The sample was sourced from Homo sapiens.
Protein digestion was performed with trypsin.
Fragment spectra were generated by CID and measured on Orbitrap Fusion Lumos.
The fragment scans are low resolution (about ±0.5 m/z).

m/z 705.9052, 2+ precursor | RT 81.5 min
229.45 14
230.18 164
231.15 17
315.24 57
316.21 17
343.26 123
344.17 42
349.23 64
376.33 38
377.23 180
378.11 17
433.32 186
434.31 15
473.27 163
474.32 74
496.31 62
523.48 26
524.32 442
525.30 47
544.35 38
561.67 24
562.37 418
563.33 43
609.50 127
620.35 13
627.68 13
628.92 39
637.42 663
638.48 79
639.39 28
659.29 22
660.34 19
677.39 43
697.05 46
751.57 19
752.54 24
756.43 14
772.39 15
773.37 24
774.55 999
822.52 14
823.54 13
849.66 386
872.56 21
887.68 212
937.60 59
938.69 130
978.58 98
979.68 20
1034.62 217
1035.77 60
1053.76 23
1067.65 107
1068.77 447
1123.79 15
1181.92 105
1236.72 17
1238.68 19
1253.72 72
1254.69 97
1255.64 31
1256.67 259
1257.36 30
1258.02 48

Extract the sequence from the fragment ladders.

Precursor record: m/z 705.9052 | charge 2+ | neutral mass 1409.796 Da.

y series from the C-terminal end, starting value H2O + H+ (19.018):
y1 376.33: +357.31 = K(+229.16)
y2 433.32: +56.99 = G
y3 562.37: +129.05 = E
y4 677.39: +115.02 = D
y5 774.55: +97.16 = P
y6 887.68: +113.13 = L/I
y7 1034.62: +146.94 = F
Delta mass, final y ion to intact peptide (MH+): 376.18 = F with the terminal +229.16

Starting from a proton (1.007), the b series reads from the N-terminus:
b1 377.23: +376.22 = F with the terminal +229.16
b2 524.32: +147.09 = F
b3 637.42: +113.10 = L/I
b5 849.66: +212.24 = tentatively D + P, or L/I + V, order unknown
b6 978.58: +128.92 = E
Gap from the last b ion to MH+ - H2O: 414.21 = tentatively G + K(+229.16), order unknown

Assigned peptide [TMT6plex]-FFLPDEGK[TMT6plex], theoretical mass 1409.796 Da. Note that the steps do not separate L from I.

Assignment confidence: high
Ions assigned: a1 at 349.23, y1 at 376.33, b1 at 377.23, b1+i at 378.11, y2 at 433.32, y2+i at 434.31, a2 at 496.31, b2 at 524.32, b2+i at 525.30, y3-H2O at 544.35, y3 at 562.37, y3+i at 563.33, a3 at 609.50, b3 at 637.42, b3+i at 638.48, y4 at 677.39, prec-H2O^2 at 697.05, y5-H2O at 756.43, y5 at 774.55, b5 at 849.66, y6 at 887.68, b6 at 978.58, b6+i at 979.68, y7 at 1034.62, y7+i at 1035.77